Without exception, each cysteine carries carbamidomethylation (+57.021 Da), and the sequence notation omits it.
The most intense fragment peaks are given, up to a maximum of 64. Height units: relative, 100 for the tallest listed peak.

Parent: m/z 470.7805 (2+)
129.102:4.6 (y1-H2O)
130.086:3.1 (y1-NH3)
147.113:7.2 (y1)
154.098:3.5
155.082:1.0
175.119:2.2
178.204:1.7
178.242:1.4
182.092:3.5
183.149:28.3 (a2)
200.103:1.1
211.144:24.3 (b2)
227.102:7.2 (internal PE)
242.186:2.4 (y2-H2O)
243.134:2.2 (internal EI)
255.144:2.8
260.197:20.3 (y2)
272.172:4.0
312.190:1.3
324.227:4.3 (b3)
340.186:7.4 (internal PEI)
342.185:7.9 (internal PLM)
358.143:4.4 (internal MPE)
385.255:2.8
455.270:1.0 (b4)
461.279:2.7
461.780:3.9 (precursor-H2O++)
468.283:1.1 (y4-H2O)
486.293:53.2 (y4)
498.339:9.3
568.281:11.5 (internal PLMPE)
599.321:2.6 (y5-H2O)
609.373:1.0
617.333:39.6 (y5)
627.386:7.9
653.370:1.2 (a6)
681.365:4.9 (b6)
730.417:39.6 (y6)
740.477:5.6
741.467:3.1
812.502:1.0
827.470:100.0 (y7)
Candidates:
#1 LPLMPEIK, very high, 99%
Modifications: none; Molecular formula: C44H77N9O11S; Calculated monoisotopic mass: 939.5463 Da; Precursor error: +0.1 ppm; Backbone bonds with an ion: 6 of 7; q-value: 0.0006; Observed mass: 939.546 Da; Order not shown by the fragments: P5-E6

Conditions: The study's record names Spodoptera frugiperda and Trichoplusia ni. The sample: strain: High Five; material: cells; extract: tryptic peptides, high pH reversed-phase prefractionated; method: MaxQuant Andromeda peak list, HCD FTMS. Digestion of the proteins employed trypsin. The peak lists were processed by MaxQuant, which moves fragments of known charge to their 1+ m/z.